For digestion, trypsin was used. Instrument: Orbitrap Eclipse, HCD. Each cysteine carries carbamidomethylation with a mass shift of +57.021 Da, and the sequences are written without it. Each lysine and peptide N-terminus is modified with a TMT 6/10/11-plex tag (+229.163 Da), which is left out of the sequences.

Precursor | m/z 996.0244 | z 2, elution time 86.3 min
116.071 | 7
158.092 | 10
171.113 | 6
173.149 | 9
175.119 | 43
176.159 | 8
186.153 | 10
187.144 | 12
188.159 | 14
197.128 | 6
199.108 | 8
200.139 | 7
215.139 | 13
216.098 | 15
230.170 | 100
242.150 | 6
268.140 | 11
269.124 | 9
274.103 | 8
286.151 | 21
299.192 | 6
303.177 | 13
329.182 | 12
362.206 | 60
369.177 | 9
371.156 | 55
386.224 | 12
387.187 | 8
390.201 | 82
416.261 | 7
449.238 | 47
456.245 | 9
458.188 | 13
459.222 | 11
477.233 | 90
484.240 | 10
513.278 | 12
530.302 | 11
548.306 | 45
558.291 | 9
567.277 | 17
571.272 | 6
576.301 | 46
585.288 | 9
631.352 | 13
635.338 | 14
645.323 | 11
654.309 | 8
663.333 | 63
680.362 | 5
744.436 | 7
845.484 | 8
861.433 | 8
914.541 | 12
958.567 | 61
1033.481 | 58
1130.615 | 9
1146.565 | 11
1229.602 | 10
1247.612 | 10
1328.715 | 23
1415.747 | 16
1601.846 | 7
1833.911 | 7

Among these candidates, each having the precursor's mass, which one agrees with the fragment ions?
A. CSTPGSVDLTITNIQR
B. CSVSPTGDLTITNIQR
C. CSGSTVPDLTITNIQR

Candidate B.

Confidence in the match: 99%
Assignments:
y1 175.119
y2 303.177
y3 416.261
y4 530.302
y5 631.352
y6 744.436
y7 845.484
y8 958.567
y10 1130.615
y12 1328.715
y13 1415.747
y15 1601.846
b1 390.201
b2 477.233
b3 576.301
b4 663.333
b6 861.433
b8 1033.481
b9 1146.565
b10 1247.612
y1-NH3 158.092
y2-NH3 286.151
y4-NH3 513.278
b2-H2O 459.222
b3-H2O 558.291
b4-H2O 645.323
b10-H2O 1229.602
a1 362.206
a2 449.238
a3 548.306
a4 635.338
int. PT-CO 171.113
int. LT-CO 187.144
int. LT-H2O 197.128
int. PT 199.108
int. LT 215.139
int. TN 216.098
int. IQ 242.150
int. TGD 274.103
int. ITN 329.182
int. PTGD 371.156
int. TGDL 387.187
int. PTGDL 484.240
int. PTGDLT 585.288
tag ion 230.170